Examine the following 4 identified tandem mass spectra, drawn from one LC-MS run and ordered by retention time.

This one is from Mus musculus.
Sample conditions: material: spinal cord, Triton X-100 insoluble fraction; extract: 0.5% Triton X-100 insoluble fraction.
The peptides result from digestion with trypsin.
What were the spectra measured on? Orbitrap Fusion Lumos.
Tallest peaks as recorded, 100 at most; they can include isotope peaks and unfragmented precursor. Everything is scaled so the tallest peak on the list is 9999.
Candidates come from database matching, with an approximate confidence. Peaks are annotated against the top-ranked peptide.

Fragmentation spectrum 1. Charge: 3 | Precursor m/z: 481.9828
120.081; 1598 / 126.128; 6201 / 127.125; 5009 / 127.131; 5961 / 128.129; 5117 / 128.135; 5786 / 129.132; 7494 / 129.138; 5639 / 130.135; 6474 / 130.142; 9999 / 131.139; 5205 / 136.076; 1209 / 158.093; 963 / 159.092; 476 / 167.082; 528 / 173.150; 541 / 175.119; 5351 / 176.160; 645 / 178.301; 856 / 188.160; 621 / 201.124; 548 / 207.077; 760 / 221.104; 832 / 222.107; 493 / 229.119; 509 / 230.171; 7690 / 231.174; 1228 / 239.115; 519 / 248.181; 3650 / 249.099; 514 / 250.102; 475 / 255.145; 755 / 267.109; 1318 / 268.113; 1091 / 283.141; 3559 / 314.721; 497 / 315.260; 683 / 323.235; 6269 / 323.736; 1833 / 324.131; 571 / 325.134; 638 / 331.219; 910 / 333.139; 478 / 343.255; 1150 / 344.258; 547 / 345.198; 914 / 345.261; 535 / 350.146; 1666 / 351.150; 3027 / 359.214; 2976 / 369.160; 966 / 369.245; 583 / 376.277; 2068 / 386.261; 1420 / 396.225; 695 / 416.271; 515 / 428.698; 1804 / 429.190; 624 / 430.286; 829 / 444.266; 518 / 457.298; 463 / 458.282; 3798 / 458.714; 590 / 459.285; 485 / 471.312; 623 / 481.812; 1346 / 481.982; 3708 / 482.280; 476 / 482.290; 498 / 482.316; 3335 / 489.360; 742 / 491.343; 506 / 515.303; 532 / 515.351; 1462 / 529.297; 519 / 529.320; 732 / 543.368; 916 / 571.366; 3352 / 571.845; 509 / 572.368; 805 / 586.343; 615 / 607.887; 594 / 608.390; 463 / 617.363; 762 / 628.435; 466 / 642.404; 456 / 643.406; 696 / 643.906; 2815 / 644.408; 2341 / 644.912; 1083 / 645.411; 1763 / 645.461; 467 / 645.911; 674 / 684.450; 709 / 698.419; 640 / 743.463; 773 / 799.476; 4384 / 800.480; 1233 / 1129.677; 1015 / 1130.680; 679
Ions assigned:
  126.128 reporter ion
  127.125 reporter ion
  127.131 reporter ion
  128.129 reporter ion
  128.135 reporter ion
  129.132 reporter ion
  129.138 reporter ion
  130.135 reporter ion
  130.142 reporter ion
  131.139 reporter ion
  158.093 y(1)-NH3
  175.119 y(1)
  230.171 cleaved tag
  231.174 cleaved tag M+1
  314.721 y(3)-NH3++
  323.235 y(3)++
  323.736 y(3)++ M+1
  331.219 a(1)
  359.214 b(1)
  430.286 a(2)
  458.282 b(2)
  459.285 b(2) M+1
  481.982 precursor+++
  482.316 precursor+++ M+1
  515.351 y(2)-NH3
  543.368 y(7)++
  571.366 b(3)
  572.368 b(3) M+1
  628.435 y(3)-NH3
  645.461 y(3)
  684.450 b(4)
  743.463 y(4)-NH3
  799.476 b(5)
  800.480 b(5) M+1
Interpretation: [TMT6plex]-EVLLDIK[TMT6plex]R
Confidence: high
Runners-up: n/a
Protein: Protein kinase C and casein kinase substrate in neurons protein 1 (Pacsin1, Q61644)

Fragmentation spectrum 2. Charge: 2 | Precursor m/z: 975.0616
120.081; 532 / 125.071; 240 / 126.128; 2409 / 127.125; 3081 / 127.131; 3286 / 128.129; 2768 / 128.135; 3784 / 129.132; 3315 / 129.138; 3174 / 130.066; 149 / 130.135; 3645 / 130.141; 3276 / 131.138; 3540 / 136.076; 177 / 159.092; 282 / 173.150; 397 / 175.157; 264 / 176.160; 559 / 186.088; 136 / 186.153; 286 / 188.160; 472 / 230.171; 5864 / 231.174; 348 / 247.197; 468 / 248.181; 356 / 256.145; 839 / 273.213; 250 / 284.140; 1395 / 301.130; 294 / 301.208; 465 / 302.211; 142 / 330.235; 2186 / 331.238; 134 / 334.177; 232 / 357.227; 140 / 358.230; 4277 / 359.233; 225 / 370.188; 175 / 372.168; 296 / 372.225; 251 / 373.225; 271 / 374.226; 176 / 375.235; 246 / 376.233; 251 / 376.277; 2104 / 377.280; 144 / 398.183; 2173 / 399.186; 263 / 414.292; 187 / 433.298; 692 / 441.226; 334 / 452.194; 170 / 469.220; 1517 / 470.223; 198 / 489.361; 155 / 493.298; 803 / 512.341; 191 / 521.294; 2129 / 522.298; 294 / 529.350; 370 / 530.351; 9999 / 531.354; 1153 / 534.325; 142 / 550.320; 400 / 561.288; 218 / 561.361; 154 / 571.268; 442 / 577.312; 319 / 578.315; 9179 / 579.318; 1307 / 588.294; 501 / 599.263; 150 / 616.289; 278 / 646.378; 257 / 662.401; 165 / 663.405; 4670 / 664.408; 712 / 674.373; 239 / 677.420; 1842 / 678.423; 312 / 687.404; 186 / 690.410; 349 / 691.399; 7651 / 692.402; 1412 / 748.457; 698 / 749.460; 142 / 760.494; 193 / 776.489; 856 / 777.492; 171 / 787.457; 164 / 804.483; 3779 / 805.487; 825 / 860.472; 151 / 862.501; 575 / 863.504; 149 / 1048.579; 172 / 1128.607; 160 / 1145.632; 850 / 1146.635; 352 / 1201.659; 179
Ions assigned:
  120.081 imm F
  126.128 reporter ion
  127.125 reporter ion
  127.131 reporter ion
  128.129 reporter ion
  128.135 reporter ion
  129.132 reporter ion
  129.138 reporter ion
  130.135 reporter ion
  130.141 reporter ion
  131.138 reporter ion
  136.076 imm Y
  159.092 imm W
  186.088 internal NA
  230.171 cleaved tag
  231.174 cleaved tag M+1
  256.145 internal PW-CO
  284.140 internal PW
  301.130 internal WN
  330.235 a(1)
  331.238 a(1) M+1
  334.177 internal YGI
  358.230 b(1)
  359.233 b(1) M+1
  372.168 internal WNA
  376.277 y(1)
  377.280 y(1) M+1
  398.183 internal PWN
  399.186 internal PWN M+1
  433.298 y(2)
  469.220 internal PWNA
  470.223 internal PWNA M+1
  493.298 a(2)
  512.341 y(3)-H2O
  521.294 b(2)
  522.298 b(2) M+1
  530.351 y(3)
  531.354 y(3) M+1
  550.320 a(3)
  561.288 b(3)-NH3
  578.315 b(3)
  579.318 b(3) M+1
  616.289 internal PWNAF
  663.405 a(4)
  664.408 a(4) M+1
  674.373 b(4)-NH3
  677.420 y(4)
  678.423 y(4) M+1
  691.399 b(4)
  692.402 b(4) M+1
  748.457 y(5)
  749.460 y(5) M+1
  776.489 a(5)
  777.492 a(5) M+1
  787.457 b(5)-NH3
  804.483 b(5)
  805.487 b(5) M+1
  862.501 y(6)
  863.504 y(6) M+1
  1048.579 y(7)
  1128.607 y(8)-NH3
  1145.632 y(8)
  1146.635 y(8) M+1
  1201.659 b(8)
Interpretation: [TMT6plex]-QYGIIPWNAFPGK[TMT6plex]
Confidence: high
Runners-up: n/a
Protein: Neuronal membrane glycoprotein M6-b (Gpm6b, P35803)

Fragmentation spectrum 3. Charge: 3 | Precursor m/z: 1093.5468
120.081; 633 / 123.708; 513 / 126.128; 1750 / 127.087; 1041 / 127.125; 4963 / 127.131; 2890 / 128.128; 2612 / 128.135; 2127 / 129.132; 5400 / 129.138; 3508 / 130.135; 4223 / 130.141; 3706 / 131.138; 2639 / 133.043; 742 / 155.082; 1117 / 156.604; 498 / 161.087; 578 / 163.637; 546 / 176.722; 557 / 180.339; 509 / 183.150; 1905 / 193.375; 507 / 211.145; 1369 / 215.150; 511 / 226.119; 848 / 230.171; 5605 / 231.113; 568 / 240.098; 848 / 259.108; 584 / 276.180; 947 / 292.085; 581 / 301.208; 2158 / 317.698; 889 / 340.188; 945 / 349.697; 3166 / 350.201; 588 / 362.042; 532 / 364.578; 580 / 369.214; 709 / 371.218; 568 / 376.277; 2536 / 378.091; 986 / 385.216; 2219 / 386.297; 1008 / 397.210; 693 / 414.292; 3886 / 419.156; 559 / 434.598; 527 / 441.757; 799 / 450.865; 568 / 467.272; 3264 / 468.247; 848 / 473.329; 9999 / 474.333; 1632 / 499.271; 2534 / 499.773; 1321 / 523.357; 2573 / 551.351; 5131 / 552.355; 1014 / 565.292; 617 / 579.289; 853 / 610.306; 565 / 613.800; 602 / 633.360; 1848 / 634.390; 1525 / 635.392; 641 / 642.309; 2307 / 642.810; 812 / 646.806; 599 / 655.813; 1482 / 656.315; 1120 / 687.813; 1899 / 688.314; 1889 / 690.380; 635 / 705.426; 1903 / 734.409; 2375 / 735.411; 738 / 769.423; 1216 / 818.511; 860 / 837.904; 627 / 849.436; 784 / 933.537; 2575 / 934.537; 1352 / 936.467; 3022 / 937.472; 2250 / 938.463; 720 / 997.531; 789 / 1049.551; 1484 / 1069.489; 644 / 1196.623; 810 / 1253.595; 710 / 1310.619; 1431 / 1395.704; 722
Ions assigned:
  120.081 imm F
  126.128 reporter ion
  127.087 internal GP-CO
  127.125 reporter ion
  127.131 reporter ion
  128.128 reporter ion
  128.135 reporter ion
  129.132 reporter ion
  129.138 reporter ion
  130.135 reporter ion
  130.141 reporter ion
  131.138 reporter ion
  133.043 imm C(cam)
  155.082 internal GP
  183.150 internal PL-CO
  211.145 internal PL
  226.119 internal AGP
  230.171 cleaved tag
  276.180 b(3)++
  301.208 b(1)
  340.188 internal PLE
  349.697 b(4)++
  350.201 b(4)++ M+1
  376.277 y(1)
  378.091 internal C[Carbamidomethyl]C[Carbamidomethyl]G
  385.216 b(5)++
  386.297 a(2)
  397.210 internal GPLE
  414.292 b(2)
  441.757 b(6)++
  468.247 internal PLEQ
  473.329 y(2)
  474.333 y(2) M+1
  499.271 b(7)++
  499.773 b(7)++ M+1
  523.357 a(3)
  551.351 b(3)
  552.355 b(3) M+1
  579.289 b(8)++
  633.360 y(3)
  634.390 b(4)-CH4SO
  635.392 b(4)-CH4SO M+1
  687.813 b(10)++
  688.314 b(10)++ M+1
  705.426 b(5)-CH4SO
  734.409 y(4)
  735.411 y(4) M+1
  769.423 b(5)
  818.511 b(6)-CH4SO
  849.436 y(5)
  933.537 b(7)-CH4SO
  934.537 b(7)-CH4SO M+1
  936.467 y(6)
  937.472 y(6) M+1
  997.531 b(7)
  1049.551 y(7)
  1196.623 y(8)
  1253.595 b(9)-CH4SO
  1310.619 b(10)-CH4SO
Interpretation: [TMT6plex]-AIHM[Oxidation]ALDC[Carbamidomethyl]C[Carbamidomethyl]GIAGPLEQFISDTC[Carbamidomethyl]PK[TMT6plex]
Confidence: high
Runners-up: n/a
Protein: CD9 antigen (Cd9, P40240)

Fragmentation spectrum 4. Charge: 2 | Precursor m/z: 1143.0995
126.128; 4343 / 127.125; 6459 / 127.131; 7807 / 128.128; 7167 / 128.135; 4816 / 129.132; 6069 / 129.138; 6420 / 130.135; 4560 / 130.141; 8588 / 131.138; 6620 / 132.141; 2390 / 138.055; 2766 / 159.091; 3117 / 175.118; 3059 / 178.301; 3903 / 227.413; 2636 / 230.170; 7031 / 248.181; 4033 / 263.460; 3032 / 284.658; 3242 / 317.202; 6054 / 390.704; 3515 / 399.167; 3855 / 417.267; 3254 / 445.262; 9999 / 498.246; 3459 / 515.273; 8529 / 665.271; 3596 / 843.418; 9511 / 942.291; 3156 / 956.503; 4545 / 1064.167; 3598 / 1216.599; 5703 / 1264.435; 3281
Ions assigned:
  126.128 reporter ion
  127.125 reporter ion
  127.131 reporter ion
  128.128 reporter ion
  128.135 reporter ion
  129.132 reporter ion
  129.138 reporter ion
  130.135 reporter ion
  130.141 reporter ion
  131.138 reporter ion
  159.091 imm W
  175.118 y(1)
  230.170 cleaved tag
  317.202 b(1)
  399.167 internal PWD
  417.267 a(2)
  445.262 b(2)
  498.246 y(4)-NH3
  515.273 y(4)
  843.418 b(5)
  956.503 b(6)
  1216.599 y(11)
Interpretation: [TMT6plex]-SQPWDLLPTLSSSEPWGR
Confidence: fairly high
Runners-up: n/a
Protein: Epsin-3 (Epn3, Q91W69)